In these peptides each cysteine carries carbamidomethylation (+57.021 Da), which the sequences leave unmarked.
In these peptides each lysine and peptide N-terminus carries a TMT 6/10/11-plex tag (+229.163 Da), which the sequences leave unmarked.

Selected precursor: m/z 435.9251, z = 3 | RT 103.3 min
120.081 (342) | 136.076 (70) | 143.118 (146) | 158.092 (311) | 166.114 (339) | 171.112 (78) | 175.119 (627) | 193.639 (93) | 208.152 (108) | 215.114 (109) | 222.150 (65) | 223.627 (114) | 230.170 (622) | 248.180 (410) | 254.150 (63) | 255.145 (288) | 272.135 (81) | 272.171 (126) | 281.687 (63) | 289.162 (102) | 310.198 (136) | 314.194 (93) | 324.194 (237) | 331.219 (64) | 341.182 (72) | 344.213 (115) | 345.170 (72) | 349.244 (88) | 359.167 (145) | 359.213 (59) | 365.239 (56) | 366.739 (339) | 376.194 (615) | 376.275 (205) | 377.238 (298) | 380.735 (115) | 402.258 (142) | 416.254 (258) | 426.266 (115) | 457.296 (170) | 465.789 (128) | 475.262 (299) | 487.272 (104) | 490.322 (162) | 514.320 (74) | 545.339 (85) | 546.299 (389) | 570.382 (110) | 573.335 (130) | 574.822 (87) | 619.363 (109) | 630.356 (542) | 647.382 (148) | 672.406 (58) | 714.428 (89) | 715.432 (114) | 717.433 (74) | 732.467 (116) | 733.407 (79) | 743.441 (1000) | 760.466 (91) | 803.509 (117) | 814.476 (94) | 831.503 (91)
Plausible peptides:
#1 RGFGIAVSGGR (confidence 0.99)
Chemical formula: C54[13C]4H97N18[15N]O15
Cleavages seen: 8 of 10
From protein: Tight junction protein 2 (TJP2, Q9UDY2)
Taxon: Homo sapiens
Neutral mass: 1304.753 Da
Labelled peaks:
mz,ion
743.441,b5-NH3
175.119,y1
230.170,tag ion
376.194,y4
630.356,b4-NH3
546.299,y6
120.081,imm F
158.092,y1-NH3
475.262,y5
416.254,b6++
324.194,b4++
647.382,b4
143.118,internal GI-CO
359.167,y4-NH3
573.335,b3-NH3
465.789,b7++
803.509,a6
732.467,a5
426.266,b2-NH3
380.735,b5++
215.114,y2-NH3
289.162,y3
814.476,b6-NH3
193.639,b1++
831.503,b6
760.466,b5
272.135,y3-NH3
171.112,internal GI
222.150,b2++

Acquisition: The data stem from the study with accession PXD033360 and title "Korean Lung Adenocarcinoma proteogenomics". The sample originates from Homo sapiens. enzyme=trypsin. Instrument: Q Exactive; fragmentation: HCD.